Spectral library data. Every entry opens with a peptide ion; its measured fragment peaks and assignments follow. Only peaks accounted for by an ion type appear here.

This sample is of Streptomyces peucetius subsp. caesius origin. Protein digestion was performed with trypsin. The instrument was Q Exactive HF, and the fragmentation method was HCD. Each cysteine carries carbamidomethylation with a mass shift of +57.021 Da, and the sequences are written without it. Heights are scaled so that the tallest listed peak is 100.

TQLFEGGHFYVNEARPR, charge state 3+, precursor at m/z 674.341
175.120 : 28.3% (y1)
230.113 : 100.0% (b2)
272.172 : 23.5% (y2)
343.198 : 25.3% (b3)
421.241 : 15.5% (y7^2)
499.310 : 14.9% (y4)
701.855 : 48.5% (y12^2)
757.370 : 18.1% (y13-18^2)
766.372 : 26.6% (y13^2)
831.397 : 13.3% (y14-17^2)
839.910 : 59.9% (y14^2)
887.936 : 13.2% (y15-17^2)
896.452 : 56.9% (y15^2)
ID confidence: 99%

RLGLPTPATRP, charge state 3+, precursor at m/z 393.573
86.097 : 100.0% (imm. L/I)
112.087 : 11.8% (imm. R-17)
116.071 : 9.3% (y1)
271.158 : 11.0% (y5^2)
272.172 : 10.1% (y2)
327.215 : 13.6% (b3)
412.303 : 36.6% (a4)
440.298 : 59.9% (b4)
444.253 : 25.5% (y4)
541.310 : 43.0% (y5)
ID confidence: 99%